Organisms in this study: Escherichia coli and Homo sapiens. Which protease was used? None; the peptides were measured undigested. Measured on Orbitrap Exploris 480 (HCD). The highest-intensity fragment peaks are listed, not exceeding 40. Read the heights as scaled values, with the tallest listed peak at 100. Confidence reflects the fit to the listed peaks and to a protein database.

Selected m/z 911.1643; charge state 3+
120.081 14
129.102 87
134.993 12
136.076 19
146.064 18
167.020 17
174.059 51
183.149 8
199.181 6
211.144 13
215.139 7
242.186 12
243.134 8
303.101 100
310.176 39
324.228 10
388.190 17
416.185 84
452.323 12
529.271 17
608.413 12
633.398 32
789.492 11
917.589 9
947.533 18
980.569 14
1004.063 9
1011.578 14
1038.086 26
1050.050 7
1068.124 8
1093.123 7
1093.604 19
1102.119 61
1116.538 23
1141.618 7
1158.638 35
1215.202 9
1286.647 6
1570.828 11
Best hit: (+42.01)-MELIQDTSRPPLEYVKGVPLIKY [0.99]
Error: +1.6 ppm; Matched intensity: 70%; Backbone bonds with an ion: 11 of 22; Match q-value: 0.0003; Precursor neutral mass: 2730.471 Da; Residues the ladder does not order: T7-R9, P10-V15, G17-V18, P19-I21, K22-Y23
Fragment assignments:
  136.076 Imm-Y
  146.064 a1
  174.059 b1
  183.149 PL-CO internal
  211.144 PL internal
  215.139 EL-CO internal
  242.186 IK internal
  243.134 EL internal
  303.101 b2
  310.176 y2
  324.228 PLI internal
  388.190 a3
  416.185 b3
  452.323 PLIK internal
  529.271 b4
  633.398 y5
  789.492 y7
  917.589 y8
  980.569 y17^2+
  1038.086 y18^2+
  1050.050 b18^2+
  1093.604 y19-NH3^2+
  1102.119 y19^2+
  1116.538 b9
  1215.202 y21^2+